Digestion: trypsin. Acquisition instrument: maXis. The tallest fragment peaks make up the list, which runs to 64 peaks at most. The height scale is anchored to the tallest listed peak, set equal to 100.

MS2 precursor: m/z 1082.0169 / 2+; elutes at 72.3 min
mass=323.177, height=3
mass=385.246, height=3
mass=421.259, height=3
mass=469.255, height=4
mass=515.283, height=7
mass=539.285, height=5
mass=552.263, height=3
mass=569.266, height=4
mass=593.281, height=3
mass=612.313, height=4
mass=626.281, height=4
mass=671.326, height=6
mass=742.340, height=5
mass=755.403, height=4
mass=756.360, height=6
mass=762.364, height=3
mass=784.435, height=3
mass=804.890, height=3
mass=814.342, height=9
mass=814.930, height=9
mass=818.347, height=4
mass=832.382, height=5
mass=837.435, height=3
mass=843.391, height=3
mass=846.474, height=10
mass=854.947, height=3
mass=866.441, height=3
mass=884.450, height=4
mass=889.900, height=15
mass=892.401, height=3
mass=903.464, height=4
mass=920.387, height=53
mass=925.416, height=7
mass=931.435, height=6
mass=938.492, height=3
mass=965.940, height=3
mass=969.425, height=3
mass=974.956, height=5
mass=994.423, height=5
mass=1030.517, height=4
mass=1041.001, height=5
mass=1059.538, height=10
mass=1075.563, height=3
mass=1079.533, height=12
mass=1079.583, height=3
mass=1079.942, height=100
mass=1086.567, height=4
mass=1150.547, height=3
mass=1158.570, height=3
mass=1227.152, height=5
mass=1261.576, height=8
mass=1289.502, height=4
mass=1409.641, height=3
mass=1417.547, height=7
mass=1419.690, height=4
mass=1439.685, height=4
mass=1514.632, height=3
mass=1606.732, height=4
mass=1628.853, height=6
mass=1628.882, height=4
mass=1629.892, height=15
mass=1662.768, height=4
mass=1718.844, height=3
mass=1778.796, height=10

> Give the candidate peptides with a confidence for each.
ITVAN[Deamidated]GPTFGC[Carbamidomethyl]ILM[Oxidation]SDFFR, probability 0.98

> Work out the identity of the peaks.
y(3) 469.255; y(5) 671.326; y(6) 818.347; y(7) 931.435; y(10) 1261.576; y(13) 1606.732; y(14)++ 832.382; y(15) 1778.796; y(15)++ 889.900; y(16)++ 925.416; y(17)++ 974.956; b(4) 385.246; b(8) 755.403; y(17)-H2O++ 965.940; b(6)-H2O 539.285; b(9)-H2O 884.450